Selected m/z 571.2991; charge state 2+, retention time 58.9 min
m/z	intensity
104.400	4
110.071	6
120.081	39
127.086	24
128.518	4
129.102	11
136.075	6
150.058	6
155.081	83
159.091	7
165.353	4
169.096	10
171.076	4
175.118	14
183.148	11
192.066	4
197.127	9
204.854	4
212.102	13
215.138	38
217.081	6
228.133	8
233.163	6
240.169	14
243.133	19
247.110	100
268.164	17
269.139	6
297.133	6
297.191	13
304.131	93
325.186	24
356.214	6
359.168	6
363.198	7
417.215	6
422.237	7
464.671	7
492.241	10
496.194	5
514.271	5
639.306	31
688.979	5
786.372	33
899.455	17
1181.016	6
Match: ELLFFESTR (0.99)
Molecular formula: C53H80N12O16 | Calculated monoisotopic mass: 1140.5815 Da | Precursor mass error: +1.9 ppm | Explained intensity: 28% | Backbone bonds with an ion: 6 of 8 | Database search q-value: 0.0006 | From protein: Prolyl endopeptidase FAP-like isoform X1 (LOC116288625, A0A6P8HFE3) | Measured neutral mass: 1140.584 Da
What each peak is: 120.081 = imm F | 175.118 = y1+ | 215.138 = a2+ | 243.133 = b2+ | 356.214 = b3+ | 363.198 = y3+ | 492.241 = y4+ | 639.306 = y5+ | 786.372 = y6+ | 899.455 = y7+

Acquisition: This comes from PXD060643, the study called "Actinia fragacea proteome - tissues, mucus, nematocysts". Source species: Actinia fragacea. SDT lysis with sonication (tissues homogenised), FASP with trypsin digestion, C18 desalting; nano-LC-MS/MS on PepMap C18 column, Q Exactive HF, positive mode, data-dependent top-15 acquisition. The peptides result from digestion with trypsin. The mass spectrometer was Q Exactive HF.